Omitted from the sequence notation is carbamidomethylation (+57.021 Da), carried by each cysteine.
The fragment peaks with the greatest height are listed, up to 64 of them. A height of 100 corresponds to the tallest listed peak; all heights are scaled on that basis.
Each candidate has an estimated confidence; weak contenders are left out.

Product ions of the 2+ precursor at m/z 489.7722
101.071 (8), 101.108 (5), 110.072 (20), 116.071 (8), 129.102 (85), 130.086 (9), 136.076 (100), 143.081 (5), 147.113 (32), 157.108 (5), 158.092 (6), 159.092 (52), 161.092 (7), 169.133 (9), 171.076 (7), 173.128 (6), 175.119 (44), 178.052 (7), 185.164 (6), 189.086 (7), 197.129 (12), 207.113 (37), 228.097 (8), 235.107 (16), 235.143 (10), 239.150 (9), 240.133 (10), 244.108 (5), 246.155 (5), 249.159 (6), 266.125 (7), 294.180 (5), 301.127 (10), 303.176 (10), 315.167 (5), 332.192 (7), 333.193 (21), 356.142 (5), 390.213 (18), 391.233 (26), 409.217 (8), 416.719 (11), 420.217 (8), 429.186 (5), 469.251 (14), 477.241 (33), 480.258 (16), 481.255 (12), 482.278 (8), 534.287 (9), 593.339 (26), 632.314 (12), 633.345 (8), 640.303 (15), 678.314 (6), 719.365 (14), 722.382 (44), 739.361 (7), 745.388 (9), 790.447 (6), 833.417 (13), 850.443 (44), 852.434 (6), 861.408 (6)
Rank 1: KQELAYAR, 99%
Modifications: none
Calculated monoisotopic mass: 977.5294 Da
Error: +0.4 ppm
Share of listed intensity explained: 37%
Backbone bonds with an ion: 7 of 7
Measured neutral mass: 977.530 Da
Marked peaks:
ion	m/z
imm. Q	101.07
a1	101.11
imm. Y	136.08
y1-H2O	157.11
y1-NH3	158.09
y1	175.12
b2-H2O	239.15
b2-NH3	240.13
y2	246.16
y3	409.22
y7-H2O++	416.72
y4	480.26
parent-NH3++	481.26
y5	593.34
y6	722.38
y7-NH3	833.42
y7	850.44

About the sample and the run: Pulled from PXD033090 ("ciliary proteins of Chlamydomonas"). Taxonomy: Chlamydomonas reinhardtii. Sample details: strain: 21gr (CC-1690, mt+); genotype: wild type; material: cilia. The proteins underwent trypsin digestion. Note that the data were acquired on Q Exactive HF with HCD fragmentation.